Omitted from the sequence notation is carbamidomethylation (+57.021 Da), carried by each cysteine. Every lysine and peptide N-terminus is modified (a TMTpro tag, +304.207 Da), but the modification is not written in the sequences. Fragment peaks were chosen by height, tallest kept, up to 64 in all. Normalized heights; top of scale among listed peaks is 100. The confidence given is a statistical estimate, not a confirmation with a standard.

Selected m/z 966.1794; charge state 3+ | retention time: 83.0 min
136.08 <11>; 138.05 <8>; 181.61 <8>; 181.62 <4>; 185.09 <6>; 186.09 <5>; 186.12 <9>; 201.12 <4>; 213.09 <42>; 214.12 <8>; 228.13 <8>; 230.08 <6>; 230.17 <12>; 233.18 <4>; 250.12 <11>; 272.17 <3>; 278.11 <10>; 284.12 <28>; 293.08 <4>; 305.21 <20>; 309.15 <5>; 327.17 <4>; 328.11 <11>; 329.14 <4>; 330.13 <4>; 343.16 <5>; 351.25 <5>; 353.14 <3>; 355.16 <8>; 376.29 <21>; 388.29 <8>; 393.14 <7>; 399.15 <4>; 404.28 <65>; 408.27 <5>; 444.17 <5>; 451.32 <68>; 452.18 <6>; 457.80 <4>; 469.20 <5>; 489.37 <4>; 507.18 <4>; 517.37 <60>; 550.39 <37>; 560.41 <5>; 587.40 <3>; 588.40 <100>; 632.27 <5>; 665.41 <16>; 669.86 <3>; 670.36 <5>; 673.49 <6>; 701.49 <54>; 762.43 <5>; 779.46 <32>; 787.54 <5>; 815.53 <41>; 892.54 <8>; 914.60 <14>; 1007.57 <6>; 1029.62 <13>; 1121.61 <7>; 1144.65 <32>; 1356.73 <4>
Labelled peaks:
y1 451.32
y2 550.39
y3 665.41
y4 779.46
y5 892.54
y6 1007.57
y7 1121.61
b1 404.28
b2 517.37
b3 588.40
b4 701.49
b5 815.53
b6 914.60
b7 1029.62
b8 1144.65
b10 1356.73
y4-NH3 762.43
a1 376.29
a2 489.37
a3 560.41
a4 673.49
a5 787.54
int DP-CO 185.09
int AN 186.09
int NV-CO 186.12
int DP 213.09
int NV 214.12
int IN 228.13
int ND 230.08
int NY-CO 250.12
int NY 278.11
int PDA 284.12
int DDP 328.11
int NVD 329.14
int VDD 330.13
int NDI 343.16
int PDAA 355.16
int YND 393.14
int DPDA 399.15
int NVDD 444.17
int PDAAN 469.20
int NYND 507.18
int PDAANY 632.27
Y immonium 136.08
intact tag 305.21
Match: VIAINVDDPDAANYNDINDVK, 0.99
PTMs: only the fixed ones
Elemental formula: C114[13C]14H204N28[15N]4O43
Monoisotopic mass: 2895.5111 Da
Matched intensity: 89%
Bonds covered: 16 of 20
Protein match: Inorganic pyrophosphatase (PPA1, Q15181)
Position in protein: 156-176
Organism: Homo sapiens
Neutral mass: 2895.516 Da
Order taken from the database: P9-D10, A11-Y14

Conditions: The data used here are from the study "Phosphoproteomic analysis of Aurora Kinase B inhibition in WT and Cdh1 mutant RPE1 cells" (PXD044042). Sample source (organism): Homo sapiens. The study asks how inhibition of Aurora kinase B with barasertib changes protein phosphorylation in wild-type and Cdh1 mutant RPE1 cells. Conditions were multiplexed with TMT16 labelling, and phosphopeptides were enriched and analysed; both runs hold the pooled labelled mix. Conditions of this sample: strain: RPE1; material: cells; tmt mix: wild type and Cdh1 mutant, barasertib and untreated. Protein cleavage by trypsin. Fragmentation: HCD; instrument: Orbitrap Eclipse.